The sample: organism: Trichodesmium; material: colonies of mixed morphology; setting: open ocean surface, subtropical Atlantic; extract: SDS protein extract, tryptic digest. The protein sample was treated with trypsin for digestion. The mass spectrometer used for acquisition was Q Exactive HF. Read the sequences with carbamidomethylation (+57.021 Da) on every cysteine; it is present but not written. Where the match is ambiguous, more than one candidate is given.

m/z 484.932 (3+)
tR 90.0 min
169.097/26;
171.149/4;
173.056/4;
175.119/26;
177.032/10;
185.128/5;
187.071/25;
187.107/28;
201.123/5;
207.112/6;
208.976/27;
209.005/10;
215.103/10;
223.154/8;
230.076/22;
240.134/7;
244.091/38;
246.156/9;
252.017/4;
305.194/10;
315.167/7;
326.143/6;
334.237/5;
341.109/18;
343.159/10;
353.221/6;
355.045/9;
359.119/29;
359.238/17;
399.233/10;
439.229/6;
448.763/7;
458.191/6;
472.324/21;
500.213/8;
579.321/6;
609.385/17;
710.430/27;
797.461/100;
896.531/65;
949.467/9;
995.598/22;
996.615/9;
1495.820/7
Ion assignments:
- internal-DG, 173.056
- y1, 175.119
- internal-IA, 185.128
- internal-GE, 187.071
- a2, 187.107
- b2, 215.103
- internal-DGG, 230.076
- internal-GGE, 244.091
- y2, 246.156
- y5++, 305.194
- internal-STH, 326.143
- internal-GGEV, 343.159
- internal-DGGE, 359.119
- y3, 359.238
- y7++, 399.233
- internal-STHI, 439.229
- y8++, 448.763
- b5, 458.191
- y4, 472.324
- y5, 609.385
- y6, 710.430
- y7, 797.461
- y8, 896.531
- y9, 995.598
Candidates:
1. VDGGEVVSTHIIAR (almost certain)
Modified residues: none
Formula: C62H105N19O21
Share of listed intensity explained: 73%
Measured neutral mass: 1451.774 Da
Order taken from the database: V1-D2, G3-E5